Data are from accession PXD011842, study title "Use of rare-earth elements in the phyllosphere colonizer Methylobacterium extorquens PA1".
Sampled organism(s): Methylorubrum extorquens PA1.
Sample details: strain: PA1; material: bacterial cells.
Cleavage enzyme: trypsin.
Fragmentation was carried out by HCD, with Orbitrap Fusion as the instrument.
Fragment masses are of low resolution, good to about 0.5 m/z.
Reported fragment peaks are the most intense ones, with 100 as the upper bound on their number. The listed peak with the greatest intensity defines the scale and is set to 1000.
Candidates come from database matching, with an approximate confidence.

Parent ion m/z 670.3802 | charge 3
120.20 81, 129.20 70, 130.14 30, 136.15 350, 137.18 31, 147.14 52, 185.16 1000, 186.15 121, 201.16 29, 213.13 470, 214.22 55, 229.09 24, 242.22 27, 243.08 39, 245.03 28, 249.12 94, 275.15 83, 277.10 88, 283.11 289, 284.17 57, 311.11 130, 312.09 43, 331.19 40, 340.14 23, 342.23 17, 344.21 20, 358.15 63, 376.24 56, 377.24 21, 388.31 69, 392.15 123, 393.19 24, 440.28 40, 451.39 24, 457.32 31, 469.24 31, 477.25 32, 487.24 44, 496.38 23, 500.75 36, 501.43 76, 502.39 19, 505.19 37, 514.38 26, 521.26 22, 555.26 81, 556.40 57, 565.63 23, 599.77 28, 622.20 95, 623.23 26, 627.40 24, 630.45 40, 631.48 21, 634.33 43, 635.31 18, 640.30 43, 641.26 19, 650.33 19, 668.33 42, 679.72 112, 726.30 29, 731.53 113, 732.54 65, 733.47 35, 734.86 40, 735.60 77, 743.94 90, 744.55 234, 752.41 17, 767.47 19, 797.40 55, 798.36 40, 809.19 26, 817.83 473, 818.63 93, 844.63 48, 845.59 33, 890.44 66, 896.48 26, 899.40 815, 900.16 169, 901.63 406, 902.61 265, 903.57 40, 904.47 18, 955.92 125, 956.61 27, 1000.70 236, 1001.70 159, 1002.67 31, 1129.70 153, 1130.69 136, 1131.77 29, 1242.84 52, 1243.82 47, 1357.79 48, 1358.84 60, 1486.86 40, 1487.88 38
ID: VLYFEDLEVGLTEILKK
Estimated probability: 0.99
Formula: C95H153N19O28; Calculated mass: 2008.1132 Da; Error: +2.7 ppm; Explained intensity: 67%; Bond coverage: 16 of 16; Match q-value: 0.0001; Species: Methylorubrum extorquens; Neutral mass: 2008.119 Da
Fragment annotation:
120.20 immonium F
129.20 y1-H2O
136.15 immonium Y
147.14 y1
185.16 a2
213.13 b2
275.15 y2
376.24 b3
377.24 b3 isotope
388.31 y3
451.39 y8^2
501.43 y4
502.39 y4 isotope
555.26 b9^2
565.63 y10^2
622.20 y11^2
630.45 y5
631.48 y5 isotope
634.33 b5-H2O
635.31 b5-H2O isotope
679.72 y12^2
731.53 y6
732.54 y6 isotope
743.94 y13^2
767.47 b6
817.83 y14^2
844.63 y7
845.59 y7 isotope
899.40 y15^2
901.63 y8
902.61 y8 isotope
955.92 y16^2
1000.70 y9
1001.70 y9 isotope
1129.70 y10
1130.69 y10 isotope
1242.84 y11
1243.82 y11 isotope
1357.79 y12
1486.86 y13
1487.88 y13 isotope